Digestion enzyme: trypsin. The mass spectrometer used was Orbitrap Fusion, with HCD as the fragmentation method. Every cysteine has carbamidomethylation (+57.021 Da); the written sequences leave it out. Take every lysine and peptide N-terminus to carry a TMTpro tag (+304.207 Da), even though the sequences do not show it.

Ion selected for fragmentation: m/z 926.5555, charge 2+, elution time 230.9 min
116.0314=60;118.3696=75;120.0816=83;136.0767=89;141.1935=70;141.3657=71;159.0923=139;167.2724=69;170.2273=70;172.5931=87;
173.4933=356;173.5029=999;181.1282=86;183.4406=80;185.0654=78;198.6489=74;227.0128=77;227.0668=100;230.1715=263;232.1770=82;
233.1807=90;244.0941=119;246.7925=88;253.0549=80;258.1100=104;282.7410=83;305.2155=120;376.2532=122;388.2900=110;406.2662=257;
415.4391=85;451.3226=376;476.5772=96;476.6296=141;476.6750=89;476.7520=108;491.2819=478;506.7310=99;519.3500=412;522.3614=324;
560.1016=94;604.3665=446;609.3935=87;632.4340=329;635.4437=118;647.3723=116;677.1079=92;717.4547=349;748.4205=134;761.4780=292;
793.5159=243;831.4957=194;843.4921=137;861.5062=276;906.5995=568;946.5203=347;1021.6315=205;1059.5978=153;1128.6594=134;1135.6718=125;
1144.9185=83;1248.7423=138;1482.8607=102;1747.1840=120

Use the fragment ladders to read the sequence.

Converting the precursor at m/z 926.5555 (2+) to neutral mass gives 1851.096 Da.

Beginning at water plus a proton (19.018), read the y ions from the C-terminus:
y1 451.3226: +432.3048 = K(+304.21)
y2 522.3614: +71.0388 = A
y3 635.4437: +113.0823 = L/I
y5 793.5159: +158.0722 = a mass that would fit A + S, or G + T
y6 906.5995: +113.0836 = L/I
y7 1021.6315: +115.0320 = maybe D
y8 1135.6718: +114.0403 = N
y9 1248.7423: +113.0705 = L/I
What is left from the last y ion to MH+: 603.36 = a mass that would fit L/I + W, after taking off the terminal +304.21

b series | from N-terminus | start H+ (1.007):
b1 376.2532: +375.2459 = A with the terminal +304.21
b2 491.2819: +115.0287 = D
b3 604.3665: +113.0846 = L/I
b4 717.4547: +113.0882 = L/I
b5 831.4957: +114.0410 = N
b6 946.5203: +115.0246 = maybe D
b7 1059.5978: +113.0775 = L/I

Putting the steps together: ADLLN{115.0246}L{158.0722}LAK. This is not a full sequence. L stands for leucine or isoleucine, which have the same mass.

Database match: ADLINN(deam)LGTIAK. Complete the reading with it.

115.0246: N(deam), 115.027 by calculation
158.0722: GT, 158.069 by calculation
The whole peptide comes to 1851.096 Da, against 1851.096 measured.

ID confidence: very strong
Peak identities: 451.3226 [y1], 522.3614 [y2], 635.4437 [y3], 793.5159 [y5], 906.5995 [y6], 1021.6315 [y7], 1135.6718 [y8], 1248.7423 [y9], 376.2532 [b1], 491.2819 [b2], 604.3665 [b3], 717.4547 [b4], 831.4957 [b5], 946.5203 [b6], 1059.5978 [b7], 305.2155 [whole tag]